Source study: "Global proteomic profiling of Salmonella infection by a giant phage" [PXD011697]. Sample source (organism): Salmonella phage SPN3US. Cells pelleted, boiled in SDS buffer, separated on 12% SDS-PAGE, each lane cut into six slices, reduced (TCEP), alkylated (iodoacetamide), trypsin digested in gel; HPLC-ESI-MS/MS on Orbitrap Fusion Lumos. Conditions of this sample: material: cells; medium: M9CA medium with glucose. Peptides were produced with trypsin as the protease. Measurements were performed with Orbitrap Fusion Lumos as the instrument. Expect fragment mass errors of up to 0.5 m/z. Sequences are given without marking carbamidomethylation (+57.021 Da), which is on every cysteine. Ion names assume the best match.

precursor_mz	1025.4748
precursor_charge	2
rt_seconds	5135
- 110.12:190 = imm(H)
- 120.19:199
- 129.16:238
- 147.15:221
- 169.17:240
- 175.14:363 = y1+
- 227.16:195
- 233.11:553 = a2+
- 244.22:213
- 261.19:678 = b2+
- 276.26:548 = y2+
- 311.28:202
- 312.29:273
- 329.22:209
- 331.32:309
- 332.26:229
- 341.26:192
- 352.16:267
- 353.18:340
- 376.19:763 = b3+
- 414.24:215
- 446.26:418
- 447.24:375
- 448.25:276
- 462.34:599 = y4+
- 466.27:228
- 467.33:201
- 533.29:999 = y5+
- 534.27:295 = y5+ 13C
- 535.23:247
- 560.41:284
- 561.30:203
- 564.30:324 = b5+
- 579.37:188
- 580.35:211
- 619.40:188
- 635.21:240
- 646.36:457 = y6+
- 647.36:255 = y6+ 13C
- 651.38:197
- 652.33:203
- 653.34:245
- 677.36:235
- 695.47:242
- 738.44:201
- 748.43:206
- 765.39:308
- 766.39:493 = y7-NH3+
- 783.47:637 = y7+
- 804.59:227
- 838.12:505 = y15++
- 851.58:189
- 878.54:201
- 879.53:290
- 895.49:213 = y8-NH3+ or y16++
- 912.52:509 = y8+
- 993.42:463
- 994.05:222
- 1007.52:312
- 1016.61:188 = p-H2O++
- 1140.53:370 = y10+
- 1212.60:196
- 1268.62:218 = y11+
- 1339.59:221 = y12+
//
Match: M[Oxidation]LDMGFAQDIEHIAGETR, probability 99%
Intensity explained: 47% | Bond coverage: 13 of 17 | Observed mass: 2048.935 Da | Order not shown by the fragments: M1-L2, M4-G5, D9-I10, G15-E16